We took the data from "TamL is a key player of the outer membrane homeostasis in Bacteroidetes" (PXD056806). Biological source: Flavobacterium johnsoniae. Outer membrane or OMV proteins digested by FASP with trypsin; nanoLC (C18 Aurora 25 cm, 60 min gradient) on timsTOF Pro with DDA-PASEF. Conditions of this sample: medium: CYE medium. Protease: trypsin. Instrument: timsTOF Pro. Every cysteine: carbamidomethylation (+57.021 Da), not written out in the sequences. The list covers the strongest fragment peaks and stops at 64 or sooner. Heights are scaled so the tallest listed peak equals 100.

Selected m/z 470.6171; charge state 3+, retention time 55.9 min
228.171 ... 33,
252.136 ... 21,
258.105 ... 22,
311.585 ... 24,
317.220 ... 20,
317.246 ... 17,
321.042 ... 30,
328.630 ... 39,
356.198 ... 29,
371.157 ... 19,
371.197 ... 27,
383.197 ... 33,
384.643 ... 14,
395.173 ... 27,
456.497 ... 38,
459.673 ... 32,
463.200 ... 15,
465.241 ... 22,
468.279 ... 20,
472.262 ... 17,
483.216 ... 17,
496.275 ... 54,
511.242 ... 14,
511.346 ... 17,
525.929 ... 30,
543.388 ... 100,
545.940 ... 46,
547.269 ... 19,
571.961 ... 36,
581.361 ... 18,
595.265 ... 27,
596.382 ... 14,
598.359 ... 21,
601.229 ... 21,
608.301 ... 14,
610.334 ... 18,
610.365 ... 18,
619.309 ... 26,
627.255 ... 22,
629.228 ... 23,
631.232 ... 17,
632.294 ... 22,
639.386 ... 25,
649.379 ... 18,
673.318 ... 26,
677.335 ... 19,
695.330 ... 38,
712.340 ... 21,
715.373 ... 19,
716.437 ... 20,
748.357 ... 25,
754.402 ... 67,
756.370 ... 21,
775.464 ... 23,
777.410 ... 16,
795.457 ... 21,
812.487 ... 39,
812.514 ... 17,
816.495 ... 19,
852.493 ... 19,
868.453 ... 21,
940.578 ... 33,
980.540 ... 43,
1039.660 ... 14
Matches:
- IGAEVKPGDILIGK | fairly confident
Modifications: none
Molecular formula: C64H112N16O19
Calculated mass: 1408.8290 Da
Share of listed intensity explained: 19%
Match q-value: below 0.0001
Protein: DNA-directed RNA polymerase subunit beta (rpoB, A5FIJ3)
Location: 838-851
Measured neutral mass: 1408.829 Da
Residues the ladder does not order: I1-E4, P7-D9, I12-K14
Labelled peaks: y5 (543.388), b10 (980.540), y8 (812.487), y9 (940.578), b4 (371.197), b6 (598.359), y8-NH3 (795.457), y3 (317.220), y10 (1039.660)